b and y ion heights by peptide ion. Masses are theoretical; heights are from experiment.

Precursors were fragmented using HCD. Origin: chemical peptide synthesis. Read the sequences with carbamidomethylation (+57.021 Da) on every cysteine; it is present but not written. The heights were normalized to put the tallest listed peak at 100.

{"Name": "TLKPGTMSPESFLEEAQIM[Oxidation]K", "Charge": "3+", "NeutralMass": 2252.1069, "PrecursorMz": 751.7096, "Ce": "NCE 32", "peakList": [[1524.7251, 2, "y13"], [1518.7509, 2, "b14"], [1437.6930, 5, "y12"], [1389.7083, 4, "b13"], [1340.6403, 5, "y11"], [1276.6241, 21, "b12"], [1211.5977, 15, "y10"], [1129.5558, 18, "b11"], [1124.5657, 11, "y9"], [1042.5238, 12, "b10"], [1019.9948, 7, "y18++"], [980.4902, 2, "b18++"], [977.4972, 50, "y8"], [955.9473, 9, "y17++"], [923.9482, 5, "b17++"], [907.4210, 2, "y16++"], [864.4131, 100, "y7"], [828.3864, 16, "y14++"], [824.4004, 2, "b15++"], [816.4284, 45, "b8"], [759.8791, 2, "b14++"], [735.3705, 65, "y6"], [729.3964, 16, "b7"], [695.3578, 2, "b13++"], [638.8157, 4, "b12++"], [606.3279, 55, "y5"], [598.3559, 9, "b6"], [565.2816, 5, "b11++"], [562.7864, 2, "y9++"], [535.2908, 26, "y4"], [521.7655, 3, "b10++"], [489.2522, 5, "y8++"], [408.7178, 3, "b8++"], [407.2323, 45, "y3"], [343.2340, 26, "b3"], [294.1482, 66, "y2"], [215.1390, 41, "b2"], [147.1128, 29, "y1"]]}

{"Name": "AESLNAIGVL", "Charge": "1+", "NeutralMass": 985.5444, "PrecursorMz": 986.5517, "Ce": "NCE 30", "peakList": [[855.4570, 13, "b9"], [756.3887, 11, "b8"], [699.3672, 21, "b7"], [586.2831, 100, "b6"], [515.2460, 31, "b5"], [288.1190, 37, "b3"], [201.0870, 17, "b2"], [132.1019, 9, "y1"]]}

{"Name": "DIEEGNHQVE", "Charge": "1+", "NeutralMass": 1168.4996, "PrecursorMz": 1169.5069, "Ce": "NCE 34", "peakList": [[1054.4800, 6, "y9"], [1022.4537, 33, "b9"], [923.3854, 96, "b8"], [812.3533, 72, "y7"], [795.3268, 100, "b7"], [683.3107, 12, "y6"], [658.2679, 10, "b6"], [544.2249, 8, "b5"], [512.2463, 47, "y4"], [487.2035, 6, "b4"], [358.1609, 11, "b3"], [229.1183, 11, "b2"]]}

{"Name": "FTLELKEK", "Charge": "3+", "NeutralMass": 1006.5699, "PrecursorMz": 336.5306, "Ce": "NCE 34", "peakList": [[759.4611, 14, "y6"], [646.3770, 100, "y5"], [517.3344, 68, "y4"], [430.7580, 3, "y7++"], [404.2504, 74, "y3"], [380.2342, 11, "y6++"], [323.6921, 2, "y5++"], [276.1554, 60, "y2"], [259.1708, 3, "y4++"], [249.1234, 9, "b2"], [147.1128, 32, "y1"]]}

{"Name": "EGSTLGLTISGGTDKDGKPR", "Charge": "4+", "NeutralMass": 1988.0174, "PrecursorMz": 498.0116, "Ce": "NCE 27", "peakList": [[759.3883, 2, "b8"], [751.4021, 10, "y15++"], [722.8914, 3, "y14++"], [666.3493, 35, "y13++"], [658.3406, 2, "b7"], [615.8255, 32, "y12++"], [572.6477, 2, "y17+++"], [572.3151, 2, "y5"], [559.2834, 100, "y11++"], [545.2566, 3, "b6"], [538.9651, 7, "y16+++"], [515.7675, 28, "y10++"], [501.2705, 24, "y15+++"], [487.2567, 6, "y9++"], [482.2633, 3, "y14+++"], [457.2881, 3, "y4"], [444.5686, 10, "y13+++"], [410.8861, 4, "y12+++"], [373.1914, 10, "y11+++"], [350.7086, 2, "y6++"], [229.1477, 5, "y4++"], [187.0713, 2, "b2"]]}

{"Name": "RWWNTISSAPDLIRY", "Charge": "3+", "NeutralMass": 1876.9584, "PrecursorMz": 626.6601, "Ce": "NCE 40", "peakList": [[1134.6154, 2, "y10"], [1102.5428, 3, "b9"], [1031.5057, 6, "b8"], [1021.5313, 45, "y9"], [944.4737, 3, "b7"], [934.4993, 15, "y8"], [857.4417, 10, "b6"], [847.4672, 8, "y7"], [776.4301, 100, "y6"], [744.3576, 80, "b5"], [679.3774, 36, "y5"], [643.3099, 49, "b4"], [564.3504, 71, "y4"], [529.2670, 22, "b3"], [511.2693, 2, "y9++"], [472.7405, 3, "b7++"], [451.2664, 15, "y3"], [424.2372, 1, "y7++"], [388.7187, 39, "y6++"], [372.6824, 21, "b5++"], [343.1877, 18, "b2"], [338.1823, 15, "y2"], [322.1586, 10, "b4++"], [265.1371, 4, "b3++"], [182.0812, 10, "y1"]]}

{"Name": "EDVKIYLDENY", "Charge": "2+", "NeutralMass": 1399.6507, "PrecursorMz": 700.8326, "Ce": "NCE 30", "peakList": [[1219.5841, 18, "b10"], [1105.5411, 30, "b9"], [976.4986, 48, "b8"], [861.4716, 43, "b7"], [748.3876, 51, "b6"], [585.3243, 59, "b5"], [472.2402, 25, "b4"], [296.1241, 71, "y2"], [245.0768, 100, "b2"], [182.0812, 88, "y1"]]}

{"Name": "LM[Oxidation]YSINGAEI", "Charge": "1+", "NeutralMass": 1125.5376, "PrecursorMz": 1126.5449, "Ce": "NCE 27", "peakList": [[995.4503, 72, "b9"], [866.4077, 58, "b8"], [795.3705, 29, "b7"], [738.3491, 52, "b6"], [624.3062, 25, "b5"], [511.2221, 71, "b4"], [503.2460, 39, "y5"], [424.1901, 79, "b3"], [261.1267, 100, "b2"]]}

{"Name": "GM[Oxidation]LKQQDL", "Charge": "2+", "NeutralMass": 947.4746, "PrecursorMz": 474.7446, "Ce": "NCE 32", "peakList": [[817.3873, 27, "b7"], [744.4250, 46, "y6"], [702.3604, 18, "b6"], [631.3409, 42, "y5"], [574.3018, 22, "b5"], [409.1973, 19, "b7++"], [318.1482, 26, "b3"], [247.1288, 55, "y2"], [205.0641, 100, "b2"], [132.1019, 93, "y1"]]}

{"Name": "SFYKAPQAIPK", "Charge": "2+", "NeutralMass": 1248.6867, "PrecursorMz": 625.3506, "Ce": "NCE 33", "peakList": [[1015.5935, 8, "y9"], [1006.5356, 17, "b9"], [893.4516, 13, "b8"], [852.5302, 12, "y8"], [822.4145, 3, "b7"], [724.4352, 20, "y7"], [653.3981, 22, "y6"], [597.3031, 19, "b5"], [526.2660, 2, "b4"], [508.3004, 9, "y9++"], [447.2294, 2, "b8++"], [428.2867, 2, "y4"], [426.7687, 4, "y8++"], [411.7109, 4, "b7++"], [398.1711, 5, "b3"], [357.2496, 4, "y3"], [244.1656, 100, "y2"], [235.1077, 20, "b2"], [147.1128, 14, "y1"]]}

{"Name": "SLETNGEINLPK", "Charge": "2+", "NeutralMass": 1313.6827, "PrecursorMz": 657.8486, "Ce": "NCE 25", "peakList": [[1114.5739, 58, "y10"], [1071.5317, 16, "b10"], [985.5313, 91, "y9"], [958.4476, 3, "b9"], [884.4836, 49, "y8"], [844.4047, 2, "b8"], [770.4407, 53, "y7"], [731.3206, 3, "b7"], [713.4192, 16, "y6"], [614.3326, 3, "y11++"], [584.3766, 28, "y5"], [557.7906, 17, "y10++"], [545.2566, 3, "b5"], [493.2693, 4, "y9++"], [471.2926, 26, "y4"], [442.7455, 3, "y8++"], [431.2137, 13, "b4"], [357.2496, 16, "y3"], [330.1660, 39, "b3"], [244.1656, 95, "y2"], [201.1234, 100, "b2"], [147.1128, 10, "y1"]]}

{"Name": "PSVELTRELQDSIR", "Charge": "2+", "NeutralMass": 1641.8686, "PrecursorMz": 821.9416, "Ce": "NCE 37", "peakList": [[1468.7642, 5, "b13"], [1355.6802, 7, "b12"], [1268.6481, 62, "b11"], [1153.6212, 10, "b10"], [1025.5626, 5, "b9"], [912.4785, 7, "b8"], [860.4472, 18, "y7"], [783.4359, 7, "b7"], [773.4152, 5, "y13++"], [731.4046, 15, "y6"], [729.8992, 5, "y12++"], [680.3650, 3, "y11++"], [678.3437, 1, "b12++"], [634.8277, 7, "b11++"], [618.3206, 6, "y5"], [615.8437, 24, "y10++"], [577.3142, 1, "b10++"], [559.3016, 4, "y9++"], [526.2871, 4, "b5"], [508.7778, 1, "y8++"], [490.2620, 6, "y4"], [413.2031, 25, "b4"], [375.2350, 100, "y3"], [288.2030, 7, "y2"], [284.1605, 11, "b3"], [185.0921, 26, "b2"], [175.1190, 54, "y1"]]}

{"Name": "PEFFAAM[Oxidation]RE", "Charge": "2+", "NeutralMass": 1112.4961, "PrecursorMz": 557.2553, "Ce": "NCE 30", "peakList": [[1016.4506, 23, "y8"], [887.4080, 67, "y7"], [740.3396, 39, "y6"], [593.2712, 37, "y5"], [592.2766, 3, "b5"], [522.2341, 21, "y4"], [521.2394, 5, "b4"], [483.7287, 3, "b8++"], [451.1969, 4, "y3"], [444.2076, 2, "y7++"], [374.1711, 34, "b3"], [370.6734, 2, "y6++"], [304.1616, 3, "y2"], [227.1026, 100, "b2"]]}